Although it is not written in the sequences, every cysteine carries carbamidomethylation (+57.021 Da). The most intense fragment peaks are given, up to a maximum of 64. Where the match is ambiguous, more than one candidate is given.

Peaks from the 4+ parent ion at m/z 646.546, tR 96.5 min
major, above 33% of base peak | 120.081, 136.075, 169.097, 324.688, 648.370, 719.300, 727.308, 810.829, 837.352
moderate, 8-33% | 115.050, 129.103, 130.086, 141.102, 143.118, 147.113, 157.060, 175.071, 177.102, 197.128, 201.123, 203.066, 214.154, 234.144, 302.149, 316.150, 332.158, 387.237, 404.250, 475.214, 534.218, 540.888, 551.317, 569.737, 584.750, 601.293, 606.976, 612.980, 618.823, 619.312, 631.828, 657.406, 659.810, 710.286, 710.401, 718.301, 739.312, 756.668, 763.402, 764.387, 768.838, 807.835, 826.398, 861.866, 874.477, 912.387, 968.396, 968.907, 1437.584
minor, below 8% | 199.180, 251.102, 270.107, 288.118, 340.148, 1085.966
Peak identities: 147.113 y1 +K; 234.144 y2 +S; 404.250 y4 +GL; 551.317 y5 +F; 648.370 y6 +P; 324.688 y6^2+; 763.402 y7 +D; 1437.584 y13; 719.300 y13^2+; 768.838 y14^2+ +V; 861.866 y16^2+ +GE; 912.387 y17^2+ +T; 203.066 b2 +SD; 316.150 b3 +I; 129.103 y1-H2O; 130.086 y1-NH3; 710.286 y13-H2O^2+; 175.071 a2; 141.102 internal PA-CO; 169.097 internal PA; 197.128 internal VP; 201.123 internal LS; 270.107 internal TGE-H2O; 288.118 internal TGE; 302.149 internal PFG; 332.158 internal PAY; 120.081 imm(F); 136.075 imm(Y)
Suggested sequence: SDIPAYLTGEVPGDYGFDPFGLSK and a calcium ion in place of two protons (+37.947 Da), position not fixed by the fragments
P(correct): 0.90
Protein: Chlorophyll a-b binding protein, chloroplastic (AXG93_3036s1330, A0A176WA68)
Measured neutral mass: 2582.155 Da

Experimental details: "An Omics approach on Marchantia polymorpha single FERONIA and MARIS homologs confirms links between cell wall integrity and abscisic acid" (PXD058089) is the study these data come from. The origin of the sample is Marchantia polymorpha. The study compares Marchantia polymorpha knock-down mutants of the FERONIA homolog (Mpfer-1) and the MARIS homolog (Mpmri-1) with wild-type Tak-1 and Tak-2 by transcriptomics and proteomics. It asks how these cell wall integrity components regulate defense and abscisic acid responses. Digest: trypsin. The measurements used Q Exactive Plus as the mass spectrometer and HCD for fragmentation.